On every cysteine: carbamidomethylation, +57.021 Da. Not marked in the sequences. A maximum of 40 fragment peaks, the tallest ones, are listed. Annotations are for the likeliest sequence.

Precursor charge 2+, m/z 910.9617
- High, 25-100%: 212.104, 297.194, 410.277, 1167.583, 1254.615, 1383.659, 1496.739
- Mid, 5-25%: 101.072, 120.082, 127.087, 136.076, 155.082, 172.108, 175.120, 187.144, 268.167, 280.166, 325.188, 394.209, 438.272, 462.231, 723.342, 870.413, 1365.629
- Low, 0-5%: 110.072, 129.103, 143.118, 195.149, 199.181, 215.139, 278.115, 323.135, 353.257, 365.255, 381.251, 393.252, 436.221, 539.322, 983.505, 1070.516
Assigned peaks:
175.120  y1
462.231  y4
723.342  y6
870.413  y7
983.505  y8
1167.583  y10
1254.615  y11
1383.659  y12
1496.739  y13
155.082  b2
212.104  b3
325.188  b4
438.272  b5
127.087  a2
297.194  a4
410.277  a5
268.167  int. PGL
381.251  int. PGLL
120.082  imm(F)
Suggested sequence: GPGLLESPSIFNFTADR
P(correct): 99%
Also possible: none
Elemental formula: C82H125N21O26
Monoisotopic mass: 1819.9105 Da
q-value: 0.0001
Species: Homo sapiens
Observed mass: 1819.909 Da

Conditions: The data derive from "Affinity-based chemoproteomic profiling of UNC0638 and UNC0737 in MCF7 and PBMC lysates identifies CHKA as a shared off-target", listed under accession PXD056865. The sample originates from Homo sapiens. Sample conditions: strain: MCF7; material: whole cell lysate; extract: affinity pull-down on immobilised UNC0965 (biotinylated UNC0638). The protease used was trypsin. Spectra from Q Exactive. The peak lists were processed by MaxQuant, which moves fragments of known charge to their 1+ m/z.